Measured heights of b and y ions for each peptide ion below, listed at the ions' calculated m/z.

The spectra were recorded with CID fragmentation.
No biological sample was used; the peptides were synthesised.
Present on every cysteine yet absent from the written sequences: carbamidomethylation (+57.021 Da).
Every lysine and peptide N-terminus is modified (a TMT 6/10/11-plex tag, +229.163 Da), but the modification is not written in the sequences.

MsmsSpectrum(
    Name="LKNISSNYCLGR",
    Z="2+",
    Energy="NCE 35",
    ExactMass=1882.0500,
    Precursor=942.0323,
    productMz=np.array([505.255,608.377,668.318,689.908,700.512,769.924,770.909,782.361,814.555,826.466,854.976,869.393,927.639,956.425,1014.671,1183.552,1215.746,1378.809,1540.810,1708.946]),
    height=np.array([286,428,143,428,571,571,571,286,428,428,286,286,1000,286,286,286,143,143,286,571]),
    label=["y4","b7^2","y5","b8^2","b2","b9^2","y11^2","y6","b3","b10^2","b11^2","y7","b4","y8","b5","y10","b7","b8","y11","b11"]
)

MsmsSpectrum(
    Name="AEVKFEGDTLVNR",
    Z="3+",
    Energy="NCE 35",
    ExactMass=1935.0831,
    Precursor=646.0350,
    productMz=np.array([289.162,301.207,359.198,388.230,430.250,443.792,501.314,517.326,529.318,581.847,602.362,610.358,667.871,704.393,717.389,718.395,753.927,774.410,818.449,824.472,881.493,903.453,1050.521]),
    height=np.array([20,30,20,10,120,120,20,90,40,490,800,100,1000,70,30,230,190,430,140,290,260,50,40]),
    label=["y2","b1","y6^2","y3","b2","b4^2","y4","b5^2","b3","b6^2","y5","b7^2","b8^2","y10^2","y6","b9^2","y11^2","y7","y12^2","b11^2","b12^2","y8","y9"]
)

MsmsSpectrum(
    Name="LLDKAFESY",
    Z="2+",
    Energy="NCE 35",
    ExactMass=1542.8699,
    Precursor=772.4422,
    productMz=np.array([343.254,456.338,464.815,500.334,571.365,573.868,638.389,681.905,928.623,973.519,999.660,1088.546,1146.729,1201.630,1275.771]),
    height=np.array([110,80,100,190,690,320,1000,470,20,590,30,140,20,160,10]),
    label=["b1","b2","b4^2","b5^2","b3","b6^2","b7^2","b8^2","b4","y6","b5","y7","b6","y8","b7"]
)

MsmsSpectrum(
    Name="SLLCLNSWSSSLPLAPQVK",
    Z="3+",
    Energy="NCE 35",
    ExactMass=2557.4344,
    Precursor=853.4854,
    productMz=np.array([317.202,350.731,376.276,386.250,430.286,442.792,475.344,491.318,543.370,547.860,591.376,603.403,634.892,700.456,703.401,771.493,814.964,816.485,871.986,884.577,928.528,930.528,981.629,1017.560,1065.085,1094.714,1203.639,1290.671,1464.735,1577.819]),
    height=np.array([10,60,130,20,20,20,50,340,70,60,40,80,30,850,60,200,80,80,20,40,20,700,1000,40,10,30,70,30,30,140]),
    label=["b1","y4^2","y1","y5^2","b2","y6^2","y2","y7^2","b3","y8^2","y9^2","y3","y10^2","y4","b4","y5","y13^2","b5","y14^2","y6","y15^2","b6","y7","b7","y17^2","y8","b8","b9","b11","b12"]
)

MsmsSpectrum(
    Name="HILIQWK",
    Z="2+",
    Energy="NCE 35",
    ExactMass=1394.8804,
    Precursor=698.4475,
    productMz=np.array([367.229,376.276,417.774,480.313,562.355,593.397,706.481,803.498,834.540,916.582,1020.619,1029.666]),
    height=np.array([600,330,10,620,560,910,270,610,380,1000,150,620]),
    label=["b1","y1","b5^2","b2","y2","b3","b4","y4","b5","y5","b6","y6"]
)

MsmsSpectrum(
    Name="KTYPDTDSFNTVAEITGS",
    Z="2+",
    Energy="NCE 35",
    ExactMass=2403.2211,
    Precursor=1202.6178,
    productMz=np.array([587.428,688.476,757.401,814.422,851.539,864.946,891.442,914.480,949.999,1014.520,1063.619,1071.062,1121.586,1150.097,1164.667,1279.693,1366.725,1513.794,1553.697,1627.837,1728.885,1827.953,1898.990]),
    height=np.array([40,30,30,70,140,230,10,300,230,1000,230,380,60,40,10,180,20,40,20,30,20,40,20]),
    label=["b1","b2","b9^2","b10^2","b3","b11^2","y9","b12^2","b13^2","b14^2","b5","b15^2","b16^2","b17^2","b6","b7","b8","b9","y15","b10","b11","b12","b13"]
)

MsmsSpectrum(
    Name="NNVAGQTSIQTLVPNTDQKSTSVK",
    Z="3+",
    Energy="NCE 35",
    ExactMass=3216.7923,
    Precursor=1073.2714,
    productMz=np.array([344.213,376.276,458.256,475.344,554.361,557.324,562.376,618.390,628.362,663.424,675.903,685.383,726.427,750.456,783.449,813.442,831.975,881.509,914.489,938.051,988.575,1001.521,1052.604,1107.714,1109.146,1114.605,1152.662,1203.186,1234.679,1235.772,1242.664,1267.215,1278.195,1295.726,1328.719,1331.245,1343.712,1350.799,1372.235,1380.779,1421.769,1437.800,1451.847,1456.796,1555.864,1565.890,1662.943,1762.011,1875.095,1976.143,1983.034]),
    height=np.array([20,80,70,20,10,120,20,280,140,230,30,40,30,40,20,140,1000,110,110,60,130,160,90,20,40,160,110,70,80,60,100,10,30,100,50,70,40,40,50,20,100,50,20,110,420,30,660,70,10,20,70]),
    label=["b1","y1","b2","y2","y6^2","b3","y3","y7^2","b4","y4","y8^2","b5","y9^2","y5","y10^2","b6","y11^2","y12^2","b7","y13^2","y14^2","b8","y15^2","y6","y16^2","b9","y17^2","y18^2","b19^2","y7","b10","y19^2","b20^2","y20^2","b21^2","y21^2","b11","y8","b22^2","y22^2","b23^2","y23^2","y9","b12","b13","y10","y11","y12","y13","y14","b17"]
)